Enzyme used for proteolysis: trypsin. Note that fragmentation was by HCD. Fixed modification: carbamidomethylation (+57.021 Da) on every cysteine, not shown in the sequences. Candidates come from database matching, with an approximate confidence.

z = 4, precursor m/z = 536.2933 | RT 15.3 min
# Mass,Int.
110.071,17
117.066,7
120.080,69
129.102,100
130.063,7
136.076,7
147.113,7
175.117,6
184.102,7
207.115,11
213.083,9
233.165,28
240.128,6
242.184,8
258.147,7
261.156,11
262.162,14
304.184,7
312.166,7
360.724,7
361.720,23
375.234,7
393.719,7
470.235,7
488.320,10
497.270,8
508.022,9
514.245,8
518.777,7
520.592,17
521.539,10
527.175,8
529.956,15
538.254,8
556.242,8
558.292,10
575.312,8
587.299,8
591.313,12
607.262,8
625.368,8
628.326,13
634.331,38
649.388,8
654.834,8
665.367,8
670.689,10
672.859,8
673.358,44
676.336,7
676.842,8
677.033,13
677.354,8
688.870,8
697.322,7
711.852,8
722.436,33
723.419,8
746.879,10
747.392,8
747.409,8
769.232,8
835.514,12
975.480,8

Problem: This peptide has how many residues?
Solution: Peptide length = 19 residues.

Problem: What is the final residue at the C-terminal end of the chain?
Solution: The residue is arginine (R).

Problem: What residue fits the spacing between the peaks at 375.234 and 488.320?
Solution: The residue matching the gap of 113.086 is leucine or isoleucine (L/I), residue mass 113.084.

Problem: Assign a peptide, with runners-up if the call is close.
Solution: LKEVLHADSGPCLPHLLSR (99%)

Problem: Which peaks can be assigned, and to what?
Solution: 175.117 -> y1, 375.234 -> y3, 488.320 -> y4, 625.368 -> y5, 722.436 -> y6, 361.720 -> y6 2+, 835.514 -> y7, 575.312 -> y10 2+, 676.336 -> y12 2+, 711.852 -> y13 2+, 520.592 -> y14 3+, 558.292 -> y15 3+, 591.313 -> y16 3+, 634.331 -> y17 3+, 677.033 -> y18 3+, 508.022 -> y18 4+, 242.184 -> b2, 360.724 -> b6 2+, 497.270 -> b9 2+, 304.184 -> y5-H2O 2+, 110.071 -> imm(H), 676.842 -> y12 2+ 13C